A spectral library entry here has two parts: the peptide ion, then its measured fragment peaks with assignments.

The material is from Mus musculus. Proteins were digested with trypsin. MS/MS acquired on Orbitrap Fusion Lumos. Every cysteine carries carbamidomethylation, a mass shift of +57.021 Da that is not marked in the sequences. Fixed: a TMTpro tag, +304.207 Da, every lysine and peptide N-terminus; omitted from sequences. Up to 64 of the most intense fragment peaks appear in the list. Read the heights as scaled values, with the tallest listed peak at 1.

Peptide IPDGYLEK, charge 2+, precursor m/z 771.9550
110.071:0.30
120.081:0.09
136.076:0.23 [imm Y]
156.077:0.08
159.091:0.11
171.076:0.17
173.149:0.05
175.119:0.09
183.149:0.07
185.092:0.04 [int. PD-CO]
186.087:0.04
211.144:0.05
213.087:0.10 [int. PD]
228.098:0.05
229.118:0.05
230.170:0.53
232.177:0.10
242.150:0.04
248.194:0.06
253.093:0.05
270.108:0.09 [int. PDG]
270.145:0.20
304.230:0.11
305.214:1.00 [cleaved tag]
321.210:0.04
323.225:0.18
354.141:0.05
376.252:0.05
387.166:0.06
388.288:0.17
390.303:0.81 [a1]
399.187:0.13
405.176:0.16
418.298:0.92 [b1]
433.172:0.11 [int. PDGY]
433.273:0.07
450.315:0.04
451.320:0.84 [y1]
518.260:0.09
546.255:0.05 [int. PDGYL]
547.352:0.04
548.337:0.04
562.351:0.10 [y2-H2O]
579.377:0.11
580.362:0.18 [y2]
630.377:0.11 [b3]
662.378:0.12
675.297:0.05 [int. PDGYLE]
692.461:0.07
693.446:0.15 [y3]
721.708:0.04
742.440:0.08
793.415:0.04
807.488:0.08
843.437:0.04
850.461:0.04 [b5]
856.508:0.04 [y4]
913.530:0.22 [y5]
963.546:0.05 [b6]
968.483:0.10
970.490:0.05
1028.551:0.07 [y6]
1125.608:0.47 [y7]
1387.765:0.12
Confidence: very high

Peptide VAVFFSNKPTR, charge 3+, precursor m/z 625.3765
110.071:0.15
120.080:0.22 [imm F]
136.075:0.13
145.082:0.05
159.091:0.06
175.119:0.17 [y1]
183.149:0.16
211.144:0.07
216.155:0.07
230.170:0.19
232.177:0.09
305.214:0.40 [cleaved tag]
323.225:0.17
356.193:0.07 [y3-NH3]
373.219:0.13 [y3]
376.251:0.05
376.288:0.08 [a1]
388.288:0.24
404.283:0.21 [b1]
418.298:0.07
440.282:0.07
451.320:0.24
455.214:0.11
461.304:0.07
468.278:0.26
475.320:0.27 [b2]
508.341:0.06
546.393:0.05 [a3]
567.346:0.30
574.388:0.18 [b3]
668.394:0.06
696.389:0.92
721.456:0.14 [b4]
1006.596:0.10 [y6]
1030.586:0.22
1093.636:0.58
1140.601:0.06
1148.613:0.06
1150.594:0.05
1153.664:0.19 [y7]
1176.609:0.10
1185.707:0.14
1223.667:0.05
1275.677:0.07
1300.733:0.31 [y8]
1310.704:0.12
1314.718:0.10
1320.685:0.10
1399.801:0.16 [y9]
1438.741:0.07
1470.836:0.36 [y10]
1482.810:0.09
1488.827:0.05
1536.823:0.17
1544.847:0.13
1553.847:1.00
1561.870:0.73
1565.866:0.09
1582.844:0.19
1588.863:0.08
1700.968:0.08
1713.981:0.59
1717.992:0.64
1874.121:0.67 [parent]
Confidence: very high

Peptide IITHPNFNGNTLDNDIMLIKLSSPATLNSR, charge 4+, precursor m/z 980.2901
110.071:0.56 [imm H]
120.081:0.09 [imm F]
136.075:0.12
167.081:0.10
175.119:0.28 [y1]
181.580:0.16
184.107:0.11 [int. PN-CO]
212.103:0.41 [int. PN]
227.102:0.15
230.170:0.40
232.177:0.10
262.151:0.14 [y2]
305.214:0.51 [cleaved tag]
323.224:0.10
345.104:0.12 [int. DND]
359.170:0.15 [y3-NH3]
376.194:0.11 [y3]
388.287:0.24
390.303:0.29 [a1]
418.298:0.97 [b1]
451.319:0.34
458.188:0.09 [int. LDND]
473.214:0.09 [int. PNFN]
489.278:0.09 [y4]
531.382:0.51 [b2]
550.333:0.17
588.404:0.13
604.362:0.08
614.420:0.40 [b3-H2O]
621.352:0.11 [b8++]
632.430:1.00 [b3]
697.346:0.13
723.482:0.09
737.357:0.15
739.437:0.18 [y11++]
741.391:0.08 [y7-NH3]
741.494:0.33 [a4]
748.401:0.13 [b11-H2O++]
751.479:0.17 [b4-H2O]
758.414:0.57 [y7]
769.489:0.95 [b4]
795.979:0.10 [y12++]
796.416:0.31
845.447:0.36 [y8]
852.519:0.09 [y13++]
918.040:0.10 [y14++]
932.478:0.86 [y9]
962.430:0.10
1022.511:0.09
1045.562:0.71 [y10]
1127.656:0.14 [b7]
1322.750:0.22
1412.753:0.12 [b10]
1477.861:0.44 [y11]
1590.946:0.23 [y12]
1704.027:0.16 [y13]
1741.920:0.12 [b13]
1803.915:0.27
1835.068:0.10 [y14]
1948.153:0.14 [y15]
1952.970:0.20 [b15-H2O]
1970.985:0.18 [b15]
2177.227:0.20 [y17]
2291.251:0.16
Confidence: very high

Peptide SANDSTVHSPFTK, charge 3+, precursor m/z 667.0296
110.071:1.00 [imm H]
120.080:0.07 [imm F]
136.075:0.13
142.086:0.04
157.097:0.04
159.113:0.08
175.119:0.08
179.092:0.05
197.103:0.07 [int. HS-CO]
217.133:0.07
225.098:0.23 [int. HS]
230.170:0.29
232.177:0.05
237.134:0.04 [int. VH]
305.214:0.31 [cleaved tag]
321.209:0.13
322.197:0.15
323.225:0.10
346.680:0.04
359.028:0.10
388.288:0.14
392.246:0.15 [b1]
404.280:0.05
422.709:0.06
431.715:0.05
433.273:0.14
451.320:0.51 [y1]
452.283:0.05
463.284:0.14 [b2]
501.788:0.06 [y6-H2O++]
504.309:0.11
532.343:0.04
548.373:0.04
552.367:0.35 [y2]
553.330:0.09
577.327:0.20 [b3]
582.361:0.05
602.301:0.05 [b9++]
639.376:0.05
692.353:0.52 [b4]
699.436:0.21 [y3]
702.449:0.05
716.396:0.04
717.396:0.06
761.373:0.20 [b5-H2O]
779.385:0.30 [b5]
796.488:0.71 [y4]
834.429:0.04
836.407:0.13
845.454:0.05
852.438:0.09 [a6]
862.422:0.48 [b6-H2O]
880.433:0.69 [b6]
883.520:0.21 [y5]
902.477:0.05
907.481:0.05
935.475:0.05
951.505:0.18 [a7]
961.492:0.21 [b7-H2O]
979.501:0.48 [b7]
1020.580:0.05 [y6]
1058.532:0.04
1116.561:0.06 [b8]
1176.664:0.18
Confidence: very high

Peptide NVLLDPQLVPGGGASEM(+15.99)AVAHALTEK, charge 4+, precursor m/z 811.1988
110.071:0.07 [imm H]
115.086:0.08
120.081:0.09
136.076:0.09
155.081:0.03 [int. PG]
159.091:0.02
175.119:0.05
183.149:0.03
198.123:0.03 [int. PQ-CO]
209.103:0.02 [int. AH]
213.087:0.02 [int. DP]
226.118:0.30 [int. PQ]
229.118:0.03 [int. LD]
230.113:0.04
230.170:0.12
269.124:0.03 [int. PGGG]
305.214:0.10 [cleaved tag]
316.208:0.03
323.225:0.06
339.202:0.09 [int. PQL]
340.161:0.02 [int. PGGGA]
341.145:0.05 [int. DPQ]
388.288:0.04
418.298:0.03
419.257:0.08 [b1]
420.241:0.02
451.320:0.33 [y1]
490.331:0.03 [a2]
491.317:0.03
518.325:0.24 [b2]
527.242:0.02
535.324:0.05 [int. PQLVP]
548.372:0.06
550.388:0.03
580.362:0.07 [y2]
598.389:0.04
631.409:0.30 [b3]
681.410:0.13 [y3]
698.331:0.03
744.493:0.25 [b4]
774.310:0.03
794.493:0.11 [y4]
820.429:0.02
859.519:1.00 [b5]
865.529:0.11 [y5]
944.411:0.03
956.574:0.04 [b6]
1002.588:0.13 [y6]
1017.472:0.05
1073.626:0.12 [y7]
1084.628:0.13 [b7]
1088.508:0.05
1197.604:0.02
1197.713:0.06 [b8]
1461.687:0.03
1463.688:0.09
1466.697:0.09
1621.813:0.08
1723.863:0.03
1726.875:0.05
1784.942:0.03 [y16-CH4SO]
1881.996:0.25 [y17-CH4SO]
1927.984:0.04 [y17-H2O]
1945.993:0.15 [y17]
Confidence: very high